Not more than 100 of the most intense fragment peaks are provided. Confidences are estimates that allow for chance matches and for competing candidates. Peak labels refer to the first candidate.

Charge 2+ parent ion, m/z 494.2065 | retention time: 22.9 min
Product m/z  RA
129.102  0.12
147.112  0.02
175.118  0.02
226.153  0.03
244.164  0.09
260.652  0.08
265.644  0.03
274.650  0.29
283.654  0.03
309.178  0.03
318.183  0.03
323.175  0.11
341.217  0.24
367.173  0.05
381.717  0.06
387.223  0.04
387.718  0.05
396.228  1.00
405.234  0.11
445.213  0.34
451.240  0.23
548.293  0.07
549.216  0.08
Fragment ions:
147.112  y1 +K
244.164  y2 +P
341.217  y3 +P
367.173  y6-H3PO4²⁺
549.216  b5-H3PO4
129.102  a2
445.213  parent-H3PO4²⁺
Candidate peptides:
#1 GVS(+79.97)RS(+79.97)PPK - 99%
PTMs: phosphorylation on S3 and phosphorylation on S5
Chemical formula: C35H64N12O17P2
Precursor error: -0.3 ppm
Backbone bonds with an ion: 3 of 7
Protein: Smad nuclear-interacting protein 1 (SNIP1, Q8TAD8)
Measured neutral mass: 986.398 Da
Stretches of unproven order: G1-S5

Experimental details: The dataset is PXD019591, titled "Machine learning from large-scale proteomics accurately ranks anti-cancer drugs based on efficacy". The sample was sourced from Homo sapiens. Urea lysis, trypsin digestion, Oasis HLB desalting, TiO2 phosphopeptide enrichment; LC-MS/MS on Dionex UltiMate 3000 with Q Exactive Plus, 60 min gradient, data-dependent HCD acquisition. The sample: material: cancer cell line. The digest was prepared with trypsin. Which instrument? Q Exactive Plus.